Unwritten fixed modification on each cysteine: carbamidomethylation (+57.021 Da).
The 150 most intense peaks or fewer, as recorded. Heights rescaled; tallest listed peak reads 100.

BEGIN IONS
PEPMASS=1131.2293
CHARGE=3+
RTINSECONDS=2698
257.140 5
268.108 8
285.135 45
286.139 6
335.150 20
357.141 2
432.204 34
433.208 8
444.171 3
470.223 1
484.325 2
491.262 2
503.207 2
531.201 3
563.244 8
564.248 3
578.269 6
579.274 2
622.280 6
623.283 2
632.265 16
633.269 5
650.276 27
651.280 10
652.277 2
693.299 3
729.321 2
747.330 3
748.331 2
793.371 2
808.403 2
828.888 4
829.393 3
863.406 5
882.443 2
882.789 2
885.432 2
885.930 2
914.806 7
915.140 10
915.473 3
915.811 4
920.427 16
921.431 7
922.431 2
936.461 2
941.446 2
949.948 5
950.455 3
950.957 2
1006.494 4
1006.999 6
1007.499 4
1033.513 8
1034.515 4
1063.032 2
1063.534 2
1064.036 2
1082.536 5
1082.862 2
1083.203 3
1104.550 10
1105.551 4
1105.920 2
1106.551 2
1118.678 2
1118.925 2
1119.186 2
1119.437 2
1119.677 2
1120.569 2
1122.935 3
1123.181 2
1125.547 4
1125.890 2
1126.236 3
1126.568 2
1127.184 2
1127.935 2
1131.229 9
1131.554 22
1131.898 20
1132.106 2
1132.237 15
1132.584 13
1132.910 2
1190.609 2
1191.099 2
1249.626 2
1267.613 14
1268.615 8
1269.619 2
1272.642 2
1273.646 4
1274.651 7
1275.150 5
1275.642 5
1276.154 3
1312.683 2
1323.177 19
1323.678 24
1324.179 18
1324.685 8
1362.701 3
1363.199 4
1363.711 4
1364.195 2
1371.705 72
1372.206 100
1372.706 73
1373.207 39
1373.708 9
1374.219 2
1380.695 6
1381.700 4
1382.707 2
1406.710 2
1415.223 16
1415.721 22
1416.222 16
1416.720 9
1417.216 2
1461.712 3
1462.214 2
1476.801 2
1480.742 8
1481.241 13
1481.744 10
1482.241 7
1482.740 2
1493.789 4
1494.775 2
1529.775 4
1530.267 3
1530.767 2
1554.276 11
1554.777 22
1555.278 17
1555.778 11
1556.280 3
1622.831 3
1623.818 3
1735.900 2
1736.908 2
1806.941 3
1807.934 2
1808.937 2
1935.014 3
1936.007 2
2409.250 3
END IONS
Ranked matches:
* FHFMSPPPAQSMVQALELLYALGGLDKDCR, very high, 99%
PTMs: only the fixed ones
Theoretical neutral mass: 3390.6563 Da
Precursor error: +2.9 ppm
Share of listed intensity explained: 86%
Bond coverage: 22 of 29
Taxon: Homo sapiens
Residues the ladder does not order: F1-H2, Q10-V13, G24-L25, K27-D28, C29-R30
Identified fragments: a2 = 257.14 | b2 = 285.14 | int(GLD) = 286.14 | y2 = 335.15 | b3 = 432.20 | b3 isotope = 433.21 | int(PPPAQ) = 491.26 | int(HFMS) = 503.21 | b4 = 563.24 | b4 isotope = 564.25 | y4 = 578.27 | y4 isotope = 579.27 | a5 = 622.28 | a5 isotope = 623.28 | b5-H2O = 632.27 | b5-H2O isotope = 633.27 | b5 = 650.28 | b5 isotope = 651.28 | b5 2nd isotope = 652.28 | y5 = 693.30 | b6-H2O = 729.32 | b6 = 747.33 | b6 isotope = 748.33 | b14++ = 793.37 | b15++ = 828.89 | b15++ isotope = 829.39 | y7 = 863.41 | b16++ = 885.43 | b16++ isotope = 885.93 | y8 = 920.43 | y8 isotope = 921.43 | y8 2nd isotope = 922.43 | b8 = 941.45 | b17++ = 949.95 | b17++ isotope = 950.46 | b17++ 2nd isotope = 950.96 | b18++ = 1006.49 | b18++ isotope = 1007.00 | b18++ 2nd isotope = 1007.50 | y9 = 1033.51 | y9 isotope = 1034.52 | b19++ = 1063.03 | b19++ isotope = 1063.53 | b19++ 2nd isotope = 1064.04 | y10 = 1104.55 | y10 isotope = 1105.55 | y10 2nd isotope = 1106.55 | precursor-NH3+++ = 1125.55 | precursor-NH3+++ isotope = 1125.89 | precursor+++ = 1131.23 | precursor+++ isotope = 1131.55 | precursor+++ 2nd isotope = 1131.90 | precursor+++ 3rd isotope = 1132.24 | y21++ = 1190.61 | y11 = 1267.61 | y11 isotope = 1268.62 | y11 2nd isotope = 1269.62 | y23++ = 1274.65 | y23++ isotope = 1275.15 | y23++ 2nd isotope = 1275.64 | y23++ 3rd isotope = 1276.15 | y24++ = 1323.18 | y24++ isotope = 1323.68 | y24++ 2nd isotope = 1324.18 | y24++ 3rd isotope = 1324.69 | y12-H2O = 1362.70 | y12-H2O isotope = 1363.71 | y25++ = 1371.71 | y25++ isotope = 1372.21 | y25++ 2nd isotope = 1372.71 | y25++ 3rd isotope = 1373.21 | y12 = 1380.70 | y12 isotope = 1381.70 | y12 2nd isotope = 1382.71 | y26-NH3++ = 1406.71 | y26++ = 1415.22 | y26++ isotope = 1415.72 | y26++ 2nd isotope = 1416.22 | y26++ 3rd isotope = 1416.72 | y27++ = 1480.74 | y27++ isotope = 1481.24 | y27++ 2nd isotope = 1481.74 | y27++ 3rd isotope = 1482.24 | y13 = 1493.79 | y28++ = 1554.28 | y28++ isotope = 1554.78 | y28++ 2nd isotope = 1555.28 | y28++ 3rd isotope = 1555.78 | y14 = 1622.83 | y15 = 1735.90 | y15 isotope = 1736.91 | y16 = 1806.94 | y16 isotope = 1807.93 | y16 2nd isotope = 1808.94 | y17 = 1935.01 | y17 isotope = 1936.01

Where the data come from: This sample is of Homo sapiens origin. The enzyme used for digestion was trypsin. MS2 fragmentation method: HCD.